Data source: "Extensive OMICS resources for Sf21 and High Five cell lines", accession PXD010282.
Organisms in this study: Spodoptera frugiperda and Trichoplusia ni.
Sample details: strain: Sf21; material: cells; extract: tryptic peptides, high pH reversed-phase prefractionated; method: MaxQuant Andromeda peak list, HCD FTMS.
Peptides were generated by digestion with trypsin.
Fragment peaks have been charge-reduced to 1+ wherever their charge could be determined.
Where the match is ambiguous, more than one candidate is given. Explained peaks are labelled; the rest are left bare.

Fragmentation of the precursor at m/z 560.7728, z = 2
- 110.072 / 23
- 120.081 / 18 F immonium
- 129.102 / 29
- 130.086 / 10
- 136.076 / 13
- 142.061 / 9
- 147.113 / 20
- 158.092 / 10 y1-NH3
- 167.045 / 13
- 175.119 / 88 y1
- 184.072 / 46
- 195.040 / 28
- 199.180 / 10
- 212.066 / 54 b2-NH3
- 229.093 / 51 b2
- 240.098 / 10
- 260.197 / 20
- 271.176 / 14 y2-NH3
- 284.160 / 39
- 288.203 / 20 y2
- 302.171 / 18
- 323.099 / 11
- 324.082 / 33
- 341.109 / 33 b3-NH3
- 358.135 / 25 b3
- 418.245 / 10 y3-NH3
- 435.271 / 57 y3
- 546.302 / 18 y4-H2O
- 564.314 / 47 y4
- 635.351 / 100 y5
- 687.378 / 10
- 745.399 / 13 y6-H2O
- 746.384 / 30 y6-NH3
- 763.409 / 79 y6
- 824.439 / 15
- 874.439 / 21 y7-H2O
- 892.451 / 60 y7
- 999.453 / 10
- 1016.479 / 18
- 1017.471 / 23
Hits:
1. NNEQAEFIR: 0.99
Chemical formula: C47H73N15O17 | Error: +0.1 ppm | Share of listed intensity explained: 65% | Bond coverage: 7 of 8 | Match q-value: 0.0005